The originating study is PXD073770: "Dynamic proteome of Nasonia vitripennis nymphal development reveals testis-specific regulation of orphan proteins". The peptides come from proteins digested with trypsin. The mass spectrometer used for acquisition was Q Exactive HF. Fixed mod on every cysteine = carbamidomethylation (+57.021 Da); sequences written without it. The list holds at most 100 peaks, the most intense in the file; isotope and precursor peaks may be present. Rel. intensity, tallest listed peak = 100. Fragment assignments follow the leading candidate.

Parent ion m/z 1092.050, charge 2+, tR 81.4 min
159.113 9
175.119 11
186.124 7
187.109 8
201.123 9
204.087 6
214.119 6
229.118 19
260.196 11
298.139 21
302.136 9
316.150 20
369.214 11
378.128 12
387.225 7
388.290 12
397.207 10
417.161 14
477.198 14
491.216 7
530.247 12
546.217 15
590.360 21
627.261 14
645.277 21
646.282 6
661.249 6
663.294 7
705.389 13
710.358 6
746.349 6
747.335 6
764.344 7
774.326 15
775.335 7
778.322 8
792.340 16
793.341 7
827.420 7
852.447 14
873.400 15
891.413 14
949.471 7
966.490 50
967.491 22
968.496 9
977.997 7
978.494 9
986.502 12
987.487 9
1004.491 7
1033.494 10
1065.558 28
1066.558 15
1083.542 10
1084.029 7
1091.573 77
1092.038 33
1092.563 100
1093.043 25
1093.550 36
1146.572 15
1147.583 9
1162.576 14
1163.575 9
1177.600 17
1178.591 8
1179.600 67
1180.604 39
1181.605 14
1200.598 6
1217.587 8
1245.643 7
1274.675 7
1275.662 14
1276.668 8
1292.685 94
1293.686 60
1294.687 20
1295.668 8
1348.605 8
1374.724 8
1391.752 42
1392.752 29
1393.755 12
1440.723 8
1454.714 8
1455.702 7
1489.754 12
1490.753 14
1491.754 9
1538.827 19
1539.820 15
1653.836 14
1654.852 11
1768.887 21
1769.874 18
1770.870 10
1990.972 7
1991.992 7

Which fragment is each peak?
260.196 (y2 +LK), 388.290 (y3 +K), 590.360 (y5 +SD), 705.389 (y6 +D), 852.447 (y7 +F), 966.490 (y8 +N), 1065.558 (y9 +V), 1179.600 (y10 +N), 1292.685 (y11 +L), 1391.752 (y12 +V), 1538.827 (y13 +F), 1653.836 (y14 +D), 827.420 (y14²⁺), 1768.887 (y15 +D), 977.997 (y17²⁺ +SV), 229.118 (b2 +LD), 316.150 (b3 +S), 530.247 (b5 +VD), 645.277 (b6 +D), 792.340 (b7 +F), 891.413 (b8 +V), 1004.491 (b9 +L), 1217.587 (b11 +NV), 949.471 (y8-NH3), 1162.576 (y10-NH3), 1274.675 (y11-H2O), 1275.662 (y11-NH3), 1374.724 (y12-NH3), 298.139 (b3-H2O), 397.207 (b4-H2O), 627.261 (b6-H2O), 774.326 (b7-H2O), 873.400 (b8-H2O), 986.502 (b9-H2O), 1200.598 (b11-NH3), 201.123 (a2), 764.344 (a7), 1083.542 (p-NH3²⁺), 159.113 (int(SV-CO)), 186.124 (int(NV-CO)), 187.109 (int(SV)), 214.119 (int(NV)), 302.136 (int(DSV)), 378.128 (int(DDF)), 417.161 (int(DSVD)), 477.198 (int(VDDF)), 646.282 (b6 M+1), 775.335 (b7-H2O M+1), 793.341 (b7 M+1), 967.491 (y8 M+1), 968.496 (y8 M+2), 978.494 (y17²⁺ M+1), 1066.558 (y9 M+1), 1163.575 (y10-NH3 M+1), 1180.604 (y10 M+1), 1181.605 (y10 M+2), 1276.668 (y11-NH3 M+1), 1293.686 (y11 M+1), 1294.687 (y11 M+2), 1392.752 (y12 M+1), 1393.755 (y12 M+2), 1539.820 (y13 M+1), 1654.852 (y14 M+1)

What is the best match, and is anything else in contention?
LDSVDDFVLNVNFDSDKLK [very high, 99%]

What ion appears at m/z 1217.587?
Identity of m/z 1217.587: b11 - the first 11 residues (LDSVDDFVLNV), charge 1+.

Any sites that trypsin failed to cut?
1; cleavage was missed after K17.

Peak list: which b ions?
b2, b3, b5, b6, b7, b8, b9 and b11.